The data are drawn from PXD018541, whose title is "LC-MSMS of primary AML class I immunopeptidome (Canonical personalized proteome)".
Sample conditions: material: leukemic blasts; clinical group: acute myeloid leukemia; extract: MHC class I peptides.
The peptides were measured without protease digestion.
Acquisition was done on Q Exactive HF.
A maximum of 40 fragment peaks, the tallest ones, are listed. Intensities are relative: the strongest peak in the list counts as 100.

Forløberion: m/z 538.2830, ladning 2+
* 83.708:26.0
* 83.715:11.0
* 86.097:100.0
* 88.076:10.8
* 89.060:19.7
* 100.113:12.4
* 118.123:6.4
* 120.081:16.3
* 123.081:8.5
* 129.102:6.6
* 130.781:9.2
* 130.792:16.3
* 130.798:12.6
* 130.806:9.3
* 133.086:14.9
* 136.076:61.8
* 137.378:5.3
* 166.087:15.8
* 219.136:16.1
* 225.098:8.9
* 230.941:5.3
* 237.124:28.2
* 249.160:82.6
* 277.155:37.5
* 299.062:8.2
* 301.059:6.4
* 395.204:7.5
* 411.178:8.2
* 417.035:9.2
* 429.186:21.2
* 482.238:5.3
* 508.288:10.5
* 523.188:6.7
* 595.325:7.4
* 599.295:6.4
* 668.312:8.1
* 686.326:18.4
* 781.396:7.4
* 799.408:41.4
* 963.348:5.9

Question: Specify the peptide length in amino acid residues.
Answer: The peptide is 9 residues long.

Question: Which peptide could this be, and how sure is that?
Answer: IYLSGLHSW
Posterior probability: 99%

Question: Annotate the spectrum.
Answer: 86.10 [immonium L/I]; 136.08 [immonium Y]; 225.10 [internal HS]; 249.16 [a(2)]; 277.16 [b(2)]; 395.20 [internal SGLH]; 411.18 [y(3)-H2O]; 429.19 [y(3)]; 599.30 [y(5)]; 668.31 [y(6)-H2O]; 686.33 [y(6)]; 781.40 [y(7)-H2O]; 799.41 [y(7)]

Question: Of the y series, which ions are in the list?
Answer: y3, y5, y6 and y7.

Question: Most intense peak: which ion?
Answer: The peak at m/z 86.097 comes from immonium L/I, that is, the immonium ion of leucine or isoleucine.

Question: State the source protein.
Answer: Carnitine O-palmitoyltransferase 1, liver isoform (CPT1A, P50416), residues 31 to 39.

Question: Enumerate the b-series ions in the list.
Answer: b2.